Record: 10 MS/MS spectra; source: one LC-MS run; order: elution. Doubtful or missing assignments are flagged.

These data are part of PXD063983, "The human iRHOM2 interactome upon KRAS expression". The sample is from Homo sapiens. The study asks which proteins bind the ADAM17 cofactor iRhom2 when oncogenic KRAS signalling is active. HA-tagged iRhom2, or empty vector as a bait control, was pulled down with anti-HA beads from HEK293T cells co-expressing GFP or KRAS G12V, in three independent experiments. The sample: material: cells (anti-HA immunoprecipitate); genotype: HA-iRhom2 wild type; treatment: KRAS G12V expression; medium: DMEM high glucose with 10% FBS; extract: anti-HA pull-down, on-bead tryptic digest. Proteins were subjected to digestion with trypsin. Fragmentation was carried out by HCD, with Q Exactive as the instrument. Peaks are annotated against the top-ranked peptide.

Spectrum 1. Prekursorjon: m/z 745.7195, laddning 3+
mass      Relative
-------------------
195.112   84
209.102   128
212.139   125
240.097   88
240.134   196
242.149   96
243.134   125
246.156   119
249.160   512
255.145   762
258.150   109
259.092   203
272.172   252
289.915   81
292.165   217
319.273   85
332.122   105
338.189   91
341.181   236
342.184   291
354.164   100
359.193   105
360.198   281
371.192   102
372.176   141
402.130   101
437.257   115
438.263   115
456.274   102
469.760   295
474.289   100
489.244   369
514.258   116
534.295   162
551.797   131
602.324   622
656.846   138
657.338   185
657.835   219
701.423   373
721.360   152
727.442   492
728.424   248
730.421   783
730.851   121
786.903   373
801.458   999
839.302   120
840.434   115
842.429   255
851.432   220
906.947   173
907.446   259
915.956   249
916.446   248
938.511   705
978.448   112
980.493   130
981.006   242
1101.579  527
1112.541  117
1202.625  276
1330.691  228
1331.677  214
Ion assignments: y2+ at 246.156, y3+ at 360.198, y4+ at 489.244, y5+ at 602.324, y6+ at 730.421, y7+ at 801.458, y8+ at 938.511, y8++ at 469.760, y9+ at 1101.579, y10+ at 1202.625, y11+ at 1330.691, y13++ at 786.903, y14++ at 851.432, y15++ at 915.956, b4+ at 534.295, y11-H2O++ at 656.846, y11-NH3++ at 657.338, y12-H2O++ at 721.360, y14-H2O++ at 842.429, y15-H2O++ at 906.947, y15-NH3++ at 907.446, a2+ at 249.160, int HA at 209.102, int EL at 243.134, int EE at 259.092, int YK at 292.165, int EEL-H2O at 354.164, int LEQ at 371.192, int EEL at 372.176, y11-NH3++ isotope at 657.835
Peptide call: LYKEELEQTYHAKLENAR
Estimated probability: 99%
Mass error: +1.6 ppm
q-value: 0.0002

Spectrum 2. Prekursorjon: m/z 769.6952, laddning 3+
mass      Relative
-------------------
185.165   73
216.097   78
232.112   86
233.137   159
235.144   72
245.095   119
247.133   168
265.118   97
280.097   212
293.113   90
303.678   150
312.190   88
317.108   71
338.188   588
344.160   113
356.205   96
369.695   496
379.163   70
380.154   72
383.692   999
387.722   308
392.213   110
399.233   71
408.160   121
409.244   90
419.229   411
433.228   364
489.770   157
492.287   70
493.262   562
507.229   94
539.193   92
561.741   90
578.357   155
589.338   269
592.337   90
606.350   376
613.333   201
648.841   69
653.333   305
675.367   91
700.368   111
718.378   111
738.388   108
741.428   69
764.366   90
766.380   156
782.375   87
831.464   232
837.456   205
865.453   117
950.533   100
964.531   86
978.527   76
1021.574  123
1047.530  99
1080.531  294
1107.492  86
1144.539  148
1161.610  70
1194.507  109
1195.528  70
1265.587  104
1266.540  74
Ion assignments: y3+ at 409.244, y5+ at 653.333, y6+ at 782.375, b3+ at 356.205, b4+ at 493.262, b4++ at 247.133, b5+ at 606.350, b5++ at 303.678, b6+ at 766.380, b6++ at 383.692, b7+ at 865.453, b7++ at 433.228, b8+ at 978.527, b8++ at 489.770, y3-NH3+ at 392.213, y5-CH4SO+ at 589.338, y6-CH4SO+ at 718.378, y6-H2O+ at 764.366, y10-CH4SO+ at 1194.507, a5+ at 578.357, a6+ at 738.388, a7+ at 837.456, a8+ at 950.533, int PM(+15.99) at 245.095, int PM(+15.99)Y at 408.160, int PM(+15.99)YV at 507.229
Peptide call: RQAHLC(+57.02)VLASNC(+57.02)DEPM(+15.99)YVK
Estimated probability: 99%
Mass error: +1.4 ppm
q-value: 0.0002

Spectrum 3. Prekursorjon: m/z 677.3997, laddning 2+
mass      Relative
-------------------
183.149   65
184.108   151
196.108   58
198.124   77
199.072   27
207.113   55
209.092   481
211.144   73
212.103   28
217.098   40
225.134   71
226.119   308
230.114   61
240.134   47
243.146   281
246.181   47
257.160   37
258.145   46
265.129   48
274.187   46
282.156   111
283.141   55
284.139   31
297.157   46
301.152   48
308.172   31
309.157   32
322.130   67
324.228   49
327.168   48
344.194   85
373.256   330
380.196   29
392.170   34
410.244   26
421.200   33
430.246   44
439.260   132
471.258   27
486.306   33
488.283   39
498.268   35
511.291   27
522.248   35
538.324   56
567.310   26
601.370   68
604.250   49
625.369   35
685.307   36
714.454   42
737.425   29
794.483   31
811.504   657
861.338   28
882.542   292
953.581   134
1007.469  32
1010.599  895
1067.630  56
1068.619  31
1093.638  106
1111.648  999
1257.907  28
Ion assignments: y2+ at 274.187, y3+ at 373.256, y4+ at 488.283, y5+ at 601.370, y6+ at 714.454, y7+ at 811.504, y8+ at 882.542, y9+ at 953.581, y10+ at 1010.599, y11+ at 1111.648, b2+ at 243.146, b3+ at 344.194, y2-NH3+ at 257.160, y4-NH3+ at 471.258, y7-NH3+ at 794.483, y11-H2O+ at 1093.638, b2-H2O+ at 225.134, b2-NH3+ at 226.119, b3-NH3+ at 327.168, int PI-CO at 183.149, int PI at 211.144, int TGA-H2O at 212.103, int TGA at 230.114, int AAP at 240.134, int GAAP at 297.157, int TGAA at 301.152, int PII at 324.228, int PIIDV at 538.324
Peptide call: NKTGAAPIIDVVR
Estimated probability: 99%
Mass error: +5.4 ppm
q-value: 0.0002

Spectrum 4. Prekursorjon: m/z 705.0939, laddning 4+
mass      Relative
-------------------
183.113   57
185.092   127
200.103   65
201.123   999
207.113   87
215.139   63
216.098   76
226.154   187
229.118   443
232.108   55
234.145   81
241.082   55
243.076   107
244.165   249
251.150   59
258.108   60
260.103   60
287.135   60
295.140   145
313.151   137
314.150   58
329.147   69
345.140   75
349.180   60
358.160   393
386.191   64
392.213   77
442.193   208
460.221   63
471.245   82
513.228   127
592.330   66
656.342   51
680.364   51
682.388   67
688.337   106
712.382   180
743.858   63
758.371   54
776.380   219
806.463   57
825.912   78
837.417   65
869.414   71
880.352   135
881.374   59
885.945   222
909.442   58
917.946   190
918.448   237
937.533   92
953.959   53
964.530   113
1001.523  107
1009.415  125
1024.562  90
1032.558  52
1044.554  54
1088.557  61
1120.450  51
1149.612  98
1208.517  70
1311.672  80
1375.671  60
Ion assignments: y2+ at 244.165, y6+ at 776.380, y8+ at 1001.523, y9+ at 1088.557, y12+ at 1375.671, y12++ at 688.337, y15++ at 869.414, y16++ at 917.946, b2+ at 229.118, b3+ at 358.160, b4+ at 471.245, y2-H2O+ at 226.154, y6-CH4SO+ at 712.382, y8-CH4SO+ at 937.533, y9-CH4SO+ at 1024.562, y12-CH4SO+ at 1311.672, y12-CH4SO++ at 656.342, y13-NH3++ at 743.858, y15-CH4SO++ at 837.417, y16-CH4SO++ at 885.945, a2+ at 201.123, int PS at 185.092, int SQ at 216.098, int QE at 258.108, int QGT at 287.135, int PSQ-H2O at 295.140, int PSQ at 313.151, int QEA at 329.147, int SQE at 345.140, int PSQE at 442.193, int PSFQ at 460.221, int PSQEA at 513.228, int PKPC(+57.02)KM(+15.99) at 758.371, y16++ isotope at 918.448
Peptide call: DLELPSQEAPSFQGTESPKPC(+57.02)KM(+15.99)PK
Estimated probability: 90%
Mass error: +3.7 ppm
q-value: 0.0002

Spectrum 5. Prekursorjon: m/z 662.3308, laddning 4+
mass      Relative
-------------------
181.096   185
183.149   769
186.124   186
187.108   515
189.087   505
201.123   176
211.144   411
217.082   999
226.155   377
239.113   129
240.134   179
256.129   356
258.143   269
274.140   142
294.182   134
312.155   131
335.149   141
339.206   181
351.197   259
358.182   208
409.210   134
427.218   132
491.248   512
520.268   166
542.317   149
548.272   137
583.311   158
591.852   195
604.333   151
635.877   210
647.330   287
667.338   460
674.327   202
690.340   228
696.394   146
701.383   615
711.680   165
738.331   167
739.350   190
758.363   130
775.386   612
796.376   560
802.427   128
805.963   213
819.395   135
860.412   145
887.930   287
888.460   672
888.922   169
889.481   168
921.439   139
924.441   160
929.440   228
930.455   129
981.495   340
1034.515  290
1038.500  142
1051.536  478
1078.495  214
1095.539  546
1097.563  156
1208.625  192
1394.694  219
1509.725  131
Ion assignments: no assignments
Peptide call: unknown

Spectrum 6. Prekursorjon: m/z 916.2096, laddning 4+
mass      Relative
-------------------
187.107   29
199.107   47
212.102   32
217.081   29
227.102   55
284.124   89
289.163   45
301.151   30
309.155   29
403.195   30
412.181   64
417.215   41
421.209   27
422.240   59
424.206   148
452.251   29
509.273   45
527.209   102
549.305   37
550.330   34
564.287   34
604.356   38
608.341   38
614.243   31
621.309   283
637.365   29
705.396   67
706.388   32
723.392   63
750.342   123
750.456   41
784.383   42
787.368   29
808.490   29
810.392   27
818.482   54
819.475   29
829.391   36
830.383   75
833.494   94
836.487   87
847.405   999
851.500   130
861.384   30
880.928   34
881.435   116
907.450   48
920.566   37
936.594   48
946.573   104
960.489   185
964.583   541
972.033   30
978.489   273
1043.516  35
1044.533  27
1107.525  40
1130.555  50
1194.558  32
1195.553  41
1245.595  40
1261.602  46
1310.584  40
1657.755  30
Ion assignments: y2+ at 289.163, y3+ at 417.215, y4+ at 564.287, y5+ at 621.309, y7+ at 847.405, y7++ at 424.206, y8+ at 960.489, y9+ at 1107.525, y10+ at 1194.558, b5+ at 550.330, b6+ at 637.365, b7+ at 750.456, b8+ at 851.500, b9+ at 964.583, y7-H2O+ at 829.391, y7-NH3+ at 830.383, y10-CH4SO+ at 1130.555, b8-H2O+ at 833.494, b9-H2O+ at 946.573, int PE-CO at 199.107, int PN at 212.102, int PE at 227.102, int PGE at 284.124, int TQA at 301.151, int PPN at 309.155, int PGEQ at 412.181, int PPPE at 421.209, int PPNL at 422.240, int PPEK at 452.251, int PPNLS at 509.273, int PGEQD at 527.209, int PPPEK at 549.305, int PGEQDS at 614.243, y10+ isotope at 1195.553
Peptide call: KPPNLSITIPPPEKETQAPGEQDSM(+15.99)LPEGFQNR
Estimated probability: 90%
Mass error: -0.0 ppm
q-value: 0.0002

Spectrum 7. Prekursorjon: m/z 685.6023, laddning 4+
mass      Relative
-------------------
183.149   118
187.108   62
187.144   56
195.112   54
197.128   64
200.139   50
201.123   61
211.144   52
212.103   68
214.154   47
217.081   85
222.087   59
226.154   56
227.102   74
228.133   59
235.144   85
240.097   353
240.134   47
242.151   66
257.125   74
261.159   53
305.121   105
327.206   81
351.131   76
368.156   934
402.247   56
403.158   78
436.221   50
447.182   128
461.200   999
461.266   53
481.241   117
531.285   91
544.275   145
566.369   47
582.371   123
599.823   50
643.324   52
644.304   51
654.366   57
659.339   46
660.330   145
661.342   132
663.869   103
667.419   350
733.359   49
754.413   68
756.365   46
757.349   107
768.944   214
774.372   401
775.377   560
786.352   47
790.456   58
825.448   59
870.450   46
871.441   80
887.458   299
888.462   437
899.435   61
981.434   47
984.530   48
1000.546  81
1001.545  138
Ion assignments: no assignments
Peptide call: no confident match

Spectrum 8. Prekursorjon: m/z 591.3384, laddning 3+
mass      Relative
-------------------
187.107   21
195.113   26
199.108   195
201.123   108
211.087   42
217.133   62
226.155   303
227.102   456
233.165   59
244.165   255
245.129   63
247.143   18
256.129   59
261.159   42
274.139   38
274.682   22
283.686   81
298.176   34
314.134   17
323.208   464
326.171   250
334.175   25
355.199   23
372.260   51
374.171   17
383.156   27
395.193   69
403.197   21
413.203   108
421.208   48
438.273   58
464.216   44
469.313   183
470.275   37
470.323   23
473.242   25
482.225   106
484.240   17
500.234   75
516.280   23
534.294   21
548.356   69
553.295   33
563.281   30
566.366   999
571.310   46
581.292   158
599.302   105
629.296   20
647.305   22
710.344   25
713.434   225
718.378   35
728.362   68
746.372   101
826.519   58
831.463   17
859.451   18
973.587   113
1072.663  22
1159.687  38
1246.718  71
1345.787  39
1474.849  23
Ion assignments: no assignments
Peptide call: unknown

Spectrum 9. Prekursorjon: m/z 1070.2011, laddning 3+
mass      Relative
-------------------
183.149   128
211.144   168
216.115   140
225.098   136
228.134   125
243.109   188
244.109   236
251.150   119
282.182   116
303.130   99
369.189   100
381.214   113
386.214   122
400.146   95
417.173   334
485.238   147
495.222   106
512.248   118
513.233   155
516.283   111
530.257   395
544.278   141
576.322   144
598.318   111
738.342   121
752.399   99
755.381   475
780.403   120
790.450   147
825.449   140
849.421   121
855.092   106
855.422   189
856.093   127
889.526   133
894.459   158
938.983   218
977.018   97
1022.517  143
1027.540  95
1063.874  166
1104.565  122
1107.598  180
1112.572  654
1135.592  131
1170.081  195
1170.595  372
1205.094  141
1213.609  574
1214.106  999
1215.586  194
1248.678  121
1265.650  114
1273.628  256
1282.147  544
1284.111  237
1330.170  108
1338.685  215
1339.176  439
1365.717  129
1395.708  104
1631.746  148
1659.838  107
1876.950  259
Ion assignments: no assignments
Peptide call: no reliable match

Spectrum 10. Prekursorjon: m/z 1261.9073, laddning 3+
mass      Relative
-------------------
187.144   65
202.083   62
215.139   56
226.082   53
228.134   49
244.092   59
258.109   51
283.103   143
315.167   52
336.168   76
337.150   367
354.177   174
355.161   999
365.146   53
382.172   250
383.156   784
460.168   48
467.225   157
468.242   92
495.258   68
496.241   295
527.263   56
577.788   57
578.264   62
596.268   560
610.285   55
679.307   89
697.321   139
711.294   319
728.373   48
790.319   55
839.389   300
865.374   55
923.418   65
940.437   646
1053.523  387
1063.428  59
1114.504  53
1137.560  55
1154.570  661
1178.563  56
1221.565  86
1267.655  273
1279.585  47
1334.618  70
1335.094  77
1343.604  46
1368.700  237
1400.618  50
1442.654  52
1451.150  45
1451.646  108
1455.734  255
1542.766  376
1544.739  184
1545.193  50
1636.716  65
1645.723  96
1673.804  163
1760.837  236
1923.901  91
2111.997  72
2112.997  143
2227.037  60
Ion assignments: no assignments
Peptide call: no confident match